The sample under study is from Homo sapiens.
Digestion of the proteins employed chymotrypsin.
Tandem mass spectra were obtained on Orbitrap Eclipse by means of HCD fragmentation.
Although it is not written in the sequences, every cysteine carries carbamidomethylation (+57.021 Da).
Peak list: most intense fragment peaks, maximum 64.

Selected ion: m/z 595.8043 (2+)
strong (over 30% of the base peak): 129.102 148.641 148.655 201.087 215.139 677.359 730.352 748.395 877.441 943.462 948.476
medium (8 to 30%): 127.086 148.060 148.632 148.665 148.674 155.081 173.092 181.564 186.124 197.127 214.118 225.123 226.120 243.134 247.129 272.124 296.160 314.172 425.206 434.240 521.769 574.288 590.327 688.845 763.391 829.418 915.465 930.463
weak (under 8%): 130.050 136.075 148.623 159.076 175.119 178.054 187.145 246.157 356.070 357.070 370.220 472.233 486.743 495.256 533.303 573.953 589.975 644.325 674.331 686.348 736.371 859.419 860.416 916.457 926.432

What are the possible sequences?
EIAEASGVRTGT (99%)

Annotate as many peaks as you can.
{"y4": 434.240, "y5": 533.303, "y6": 590.327, "y7": 677.359, "y8": 748.395, "y9": 877.441, "y10": 948.476, "b2": 243.134, "b3": 314.172, "y2-H2O": 159.076, "y9-NH3": 860.416, "y10-H2O": 930.463, "b2-H2O": 225.123, "b3-H2O": 296.160, "b4-H2O": 425.206, "a2": 215.139, "internal AE-CO": 173.092, "internal AE": 201.087, "internal AEA": 272.124}

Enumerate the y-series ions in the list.
y4, y5, y6, y7, y8, y9 and y10.

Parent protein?
Heat shock protein 75 kDa, mitochondrial (TRAP1, Q12931), residues 240 to 251.